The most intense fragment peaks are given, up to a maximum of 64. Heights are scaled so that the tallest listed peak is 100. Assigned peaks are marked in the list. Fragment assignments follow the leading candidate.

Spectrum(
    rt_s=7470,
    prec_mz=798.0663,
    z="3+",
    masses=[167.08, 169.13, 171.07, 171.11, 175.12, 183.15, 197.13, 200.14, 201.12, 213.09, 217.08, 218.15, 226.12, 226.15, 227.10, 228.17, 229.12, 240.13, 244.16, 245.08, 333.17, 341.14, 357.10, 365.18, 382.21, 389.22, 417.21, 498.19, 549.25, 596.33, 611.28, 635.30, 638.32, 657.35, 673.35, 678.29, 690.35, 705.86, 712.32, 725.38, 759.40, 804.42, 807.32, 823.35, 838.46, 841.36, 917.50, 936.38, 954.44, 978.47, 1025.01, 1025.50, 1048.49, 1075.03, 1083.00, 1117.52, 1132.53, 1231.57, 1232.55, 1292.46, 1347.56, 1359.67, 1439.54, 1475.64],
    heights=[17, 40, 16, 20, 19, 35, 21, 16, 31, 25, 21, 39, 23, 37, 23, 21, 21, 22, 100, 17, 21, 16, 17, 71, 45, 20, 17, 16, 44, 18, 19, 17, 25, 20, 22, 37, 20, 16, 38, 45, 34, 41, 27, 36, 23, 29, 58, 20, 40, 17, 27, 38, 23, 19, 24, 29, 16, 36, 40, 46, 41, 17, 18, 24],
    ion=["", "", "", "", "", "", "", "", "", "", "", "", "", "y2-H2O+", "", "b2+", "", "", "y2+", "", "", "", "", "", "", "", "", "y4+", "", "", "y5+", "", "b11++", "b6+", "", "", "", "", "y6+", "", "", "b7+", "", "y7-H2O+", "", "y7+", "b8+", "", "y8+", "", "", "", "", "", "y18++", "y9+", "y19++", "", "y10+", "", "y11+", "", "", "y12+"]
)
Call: KVAEQTFIKDDYLETLSS[Phospho]PK
Estimated confidence: 0.40
Next best: KVAEQTFIKDDYLETISS[Phospho]PK, 0.40; KVAEQTFIKDDYLETLS[Phospho]SPK, 0.05

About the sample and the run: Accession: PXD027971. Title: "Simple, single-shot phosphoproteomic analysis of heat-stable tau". Species listed for the study: Macaca mulatta and Rattus norvegicus. Protease for the digest: trypsin. The instrument used was Q Exactive.